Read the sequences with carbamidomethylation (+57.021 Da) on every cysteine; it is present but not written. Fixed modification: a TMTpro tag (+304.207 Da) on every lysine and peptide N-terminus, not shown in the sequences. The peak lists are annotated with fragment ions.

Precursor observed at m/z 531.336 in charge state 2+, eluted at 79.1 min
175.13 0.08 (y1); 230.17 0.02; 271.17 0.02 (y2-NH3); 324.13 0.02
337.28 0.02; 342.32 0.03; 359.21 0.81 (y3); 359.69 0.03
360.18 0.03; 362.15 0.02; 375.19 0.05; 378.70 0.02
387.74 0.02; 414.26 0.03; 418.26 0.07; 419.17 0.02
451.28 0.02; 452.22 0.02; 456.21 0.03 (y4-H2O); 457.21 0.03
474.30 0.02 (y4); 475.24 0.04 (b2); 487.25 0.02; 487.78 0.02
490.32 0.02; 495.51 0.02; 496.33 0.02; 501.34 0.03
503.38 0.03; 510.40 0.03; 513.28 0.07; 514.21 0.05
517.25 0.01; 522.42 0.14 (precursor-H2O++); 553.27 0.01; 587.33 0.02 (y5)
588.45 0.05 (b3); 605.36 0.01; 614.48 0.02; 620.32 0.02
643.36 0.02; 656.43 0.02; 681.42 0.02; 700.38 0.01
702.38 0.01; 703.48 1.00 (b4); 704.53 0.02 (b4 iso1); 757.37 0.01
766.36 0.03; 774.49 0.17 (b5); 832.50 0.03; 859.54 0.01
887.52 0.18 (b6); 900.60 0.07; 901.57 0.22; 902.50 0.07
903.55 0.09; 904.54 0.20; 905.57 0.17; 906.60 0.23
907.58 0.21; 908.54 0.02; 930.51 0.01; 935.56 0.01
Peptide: GLLDALR, probability 90%; else GLIDALR, probability 5%
Modified residues: only the fixed ones | Elemental formula: C41[13C]7H85N11[15N]2O13 | Calculated monoisotopic mass: 1060.6565 Da | Intensity explained: 53% | Cleavages seen: 5 of 6 | Neutral mass: 1060.657 Da | Order not fixed by the main ion series: G1-L2

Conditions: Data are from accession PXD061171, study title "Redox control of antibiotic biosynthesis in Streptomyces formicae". The sample derives from Streptomyces formicae. Experimental condition: material: whole-cell biomass; medium: SFM agar; time: 5 days growth. The digesting enzyme was trypsin. The fragmentation method was CID, and the measurements were made on Orbitrap Eclipse. Expect fragment mass errors of up to 0.5 m/z.